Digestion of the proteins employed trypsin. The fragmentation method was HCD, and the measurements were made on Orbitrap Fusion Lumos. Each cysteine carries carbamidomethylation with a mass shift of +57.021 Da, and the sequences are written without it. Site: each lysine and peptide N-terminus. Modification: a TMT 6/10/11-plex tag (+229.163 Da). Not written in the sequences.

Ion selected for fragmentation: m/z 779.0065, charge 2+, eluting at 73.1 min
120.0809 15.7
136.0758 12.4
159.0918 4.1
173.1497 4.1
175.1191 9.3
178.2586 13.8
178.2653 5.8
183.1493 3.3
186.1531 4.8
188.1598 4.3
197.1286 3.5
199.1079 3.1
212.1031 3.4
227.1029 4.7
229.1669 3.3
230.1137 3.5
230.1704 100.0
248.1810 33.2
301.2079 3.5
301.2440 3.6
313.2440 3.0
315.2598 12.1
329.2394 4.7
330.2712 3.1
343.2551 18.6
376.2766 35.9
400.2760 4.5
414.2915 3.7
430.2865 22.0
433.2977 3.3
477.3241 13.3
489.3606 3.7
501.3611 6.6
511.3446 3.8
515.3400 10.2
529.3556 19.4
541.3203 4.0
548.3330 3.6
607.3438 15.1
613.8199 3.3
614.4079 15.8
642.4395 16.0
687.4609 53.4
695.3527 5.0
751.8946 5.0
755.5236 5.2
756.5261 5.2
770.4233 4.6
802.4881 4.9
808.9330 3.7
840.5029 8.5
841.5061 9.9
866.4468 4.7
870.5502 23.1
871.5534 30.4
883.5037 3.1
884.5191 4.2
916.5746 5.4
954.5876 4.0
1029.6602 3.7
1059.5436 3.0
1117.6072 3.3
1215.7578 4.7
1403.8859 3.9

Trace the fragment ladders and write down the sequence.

The precursor sits at m/z 779.0065 with charge 2+, so the neutral mass is 1555.998 Da.

Here is the y series, read from the C-terminus and starting from water plus a proton (19.018):
y1 376.2766: +357.2588 = K(+229.16)
y2 477.3241: +101.0475 = T
y4 687.4609: +210.1368 = possibly L/I + P
y5 802.4881: +115.0272 = D
Between the last y ion and the whole peptide (MH+): 754.52 = an unassigned stretch

For the b series, read from the N-terminus and start from a proton (1.007):
b1 343.2551: +342.2478 = L/I with the terminal +229.16
b2 430.2865: +87.0314 = S
b3 529.3556: +99.0691 = V
b4 642.4395: +113.0839 = L/I
b5 755.5236: +113.0841 = L/I
b6 870.5502: +115.0266 = D

Result: LSVLLD<gap 210.1368>TK, incomplete where a mass is shown. I and L are not distinguished.

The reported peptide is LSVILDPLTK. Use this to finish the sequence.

The gap of 210.1368 is PL, calculated 210.137.
Calculated mass 1555.995 Da; observed 1555.998 Da.

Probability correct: 99%
Matched peaks: 376.2766 [y(1)]; 477.3241 [y(2)]; 687.4609 [y(4)]; 802.4881 [y(5)]; 343.2551 [b(1)]; 430.2865 [b(2)]; 529.3556 [b(3)]; 642.4395 [b(4)]; 755.5236 [b(5)]; 870.5502 [b(6)]; 511.3446 [b(3)-H2O]; 315.2598 [a(1)]; 501.3611 [a(3)]; 230.1704 [intact tag]